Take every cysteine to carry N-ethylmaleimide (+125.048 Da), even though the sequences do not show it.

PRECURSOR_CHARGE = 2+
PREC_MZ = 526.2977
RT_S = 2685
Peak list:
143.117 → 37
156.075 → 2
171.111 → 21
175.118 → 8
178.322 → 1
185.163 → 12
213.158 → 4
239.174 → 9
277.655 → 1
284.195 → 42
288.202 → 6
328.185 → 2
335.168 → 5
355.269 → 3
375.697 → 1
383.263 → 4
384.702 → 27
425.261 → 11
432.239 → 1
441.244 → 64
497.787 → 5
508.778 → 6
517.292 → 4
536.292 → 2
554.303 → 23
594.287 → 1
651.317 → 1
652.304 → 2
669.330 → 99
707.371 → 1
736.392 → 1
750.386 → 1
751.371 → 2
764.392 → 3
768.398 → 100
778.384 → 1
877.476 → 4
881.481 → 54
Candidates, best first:
#1 GLLVDEHLR (confidence 0.99)
Modified residues: none
Molecular formula: C46H78N14O14
Precursor error: -1.3 ppm
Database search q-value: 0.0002
Observed mass: 1050.581 Da
Ions assigned: 143.117 is a2, 171.111 is b2, 175.118 is y1, 185.163 is internal-LV-CO, 213.158 is internal-LV, 277.655 is y4^2, 284.195 is b3, 288.202 is y2, 328.185 is internal-LVD, 335.168 is y5^2, 355.269 is a4, 375.697 is y6-H2O^2, 383.263 is b4, 384.702 is y6^2, 425.261 is y3, 432.239 is y7-H2O^2, 441.244 is y7^2, 497.787 is y8^2, 517.292 is prec-H2O^2, 536.292 is y4-H2O, 554.303 is y4, 651.317 is y5-H2O, 652.304 is y5-NH3, 669.330 is y5, 736.392 is a7, 750.386 is y6-H2O, 751.371 is y6-NH3, 764.392 is b7, 768.398 is y6, 877.476 is b8, 881.481 is y7

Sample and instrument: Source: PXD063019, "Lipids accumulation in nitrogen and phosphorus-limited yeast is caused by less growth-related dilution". The study covers Yarrowia lipolytica and Rhodotorula toruloides. Proteins were subjected to digestion with trypsin. Ions fragmented via HCD.